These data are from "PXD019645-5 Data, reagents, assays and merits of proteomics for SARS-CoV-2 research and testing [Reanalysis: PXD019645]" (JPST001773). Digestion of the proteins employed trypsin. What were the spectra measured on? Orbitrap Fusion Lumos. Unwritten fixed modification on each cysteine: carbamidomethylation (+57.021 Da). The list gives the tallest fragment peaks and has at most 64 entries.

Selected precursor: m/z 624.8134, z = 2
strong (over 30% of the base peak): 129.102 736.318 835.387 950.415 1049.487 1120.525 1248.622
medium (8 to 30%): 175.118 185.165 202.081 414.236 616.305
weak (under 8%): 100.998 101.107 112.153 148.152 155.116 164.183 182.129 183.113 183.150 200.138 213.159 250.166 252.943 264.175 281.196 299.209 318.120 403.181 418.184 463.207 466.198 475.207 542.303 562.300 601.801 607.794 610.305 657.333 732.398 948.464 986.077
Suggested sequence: KAVDVLCQCR (prob. 0.99)
Formula: C50H89N17O16S2 | Explained intensity: 75% | Bond coverage: 7 of 9 | Observed mass: 1247.612 Da | Residues the ladder does not order: L6-C7, Q8-C9
Matched peaks: 175.118 = y1 | 463.207 = y3 | 736.318 = y5 | 835.387 = y6 | 950.415 = y7 | 1049.487 = y8 | 1120.525 = y9 | 200.138 = b2 | 299.209 = b3 | 414.236 = b4 | 318.120 = y2-NH3 | 182.129 = b2-H2O | 183.113 = b2-NH3 | 281.196 = b3-H2O | 101.107 = a1 | 616.305 = precursor-NH3++ | 1248.622 = precursor | 185.165 = internal VL-CO | 213.159 = internal VL